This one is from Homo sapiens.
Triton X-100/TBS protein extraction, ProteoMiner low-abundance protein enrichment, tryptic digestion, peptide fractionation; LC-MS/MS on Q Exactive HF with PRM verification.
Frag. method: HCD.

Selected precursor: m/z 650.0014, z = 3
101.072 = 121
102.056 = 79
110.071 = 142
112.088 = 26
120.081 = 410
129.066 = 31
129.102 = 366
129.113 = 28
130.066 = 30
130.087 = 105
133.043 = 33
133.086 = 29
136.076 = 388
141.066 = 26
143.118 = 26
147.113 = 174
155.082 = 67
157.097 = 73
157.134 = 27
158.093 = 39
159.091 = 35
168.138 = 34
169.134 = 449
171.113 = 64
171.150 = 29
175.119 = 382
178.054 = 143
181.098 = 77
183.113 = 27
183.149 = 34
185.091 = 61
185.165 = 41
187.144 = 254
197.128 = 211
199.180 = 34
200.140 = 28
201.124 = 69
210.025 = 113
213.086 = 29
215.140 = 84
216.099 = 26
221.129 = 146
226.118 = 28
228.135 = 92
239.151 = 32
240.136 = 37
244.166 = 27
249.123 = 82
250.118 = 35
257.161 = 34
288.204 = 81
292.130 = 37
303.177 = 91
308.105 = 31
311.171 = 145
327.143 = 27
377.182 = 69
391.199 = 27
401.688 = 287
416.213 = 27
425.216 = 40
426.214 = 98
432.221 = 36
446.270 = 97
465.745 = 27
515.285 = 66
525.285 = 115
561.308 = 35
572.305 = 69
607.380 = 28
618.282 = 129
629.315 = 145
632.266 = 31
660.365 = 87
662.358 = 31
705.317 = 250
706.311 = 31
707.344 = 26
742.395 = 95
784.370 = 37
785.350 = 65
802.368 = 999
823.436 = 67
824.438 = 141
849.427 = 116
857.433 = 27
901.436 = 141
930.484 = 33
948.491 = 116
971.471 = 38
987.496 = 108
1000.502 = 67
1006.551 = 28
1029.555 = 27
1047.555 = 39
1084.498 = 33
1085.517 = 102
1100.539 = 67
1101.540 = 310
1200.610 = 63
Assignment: TFQKWASVVVPSGQ[Deamidated]EQR, 0.98
Modified residues: deamidation on Q14
Elemental formula: C87H134N24O27
Precursor mass error: -1.4 ppm
Backbone bonds with an ion: 12 of 16
Precursor neutral mass: 1946.982 Da
Order not shown by the fragments: T1-F2, K4-W5, A6-S7, G13-Q14
Fragment ions:
101.072 immonium Q
102.056 immonium E
112.088 immonium R-NH3
120.081 immonium F
129.113 immonium R
158.093 y1-NH3
159.091 immonium W
175.119 y1
221.129 a2
249.123 b2
303.177 y2
377.182 b3
401.688 y7++
416.213 b7-H2O++
425.216 b7++
432.221 y3
465.745 b8-H2O++
515.285 b9-H2O++
618.282 y5
629.315 y12++
705.317 y6
785.350 y7-NH3
802.368 y7
849.427 b7
901.436 y8
930.484 b8-H2O
948.491 b8
1000.502 y9
1029.555 b9-H2O
1047.555 b9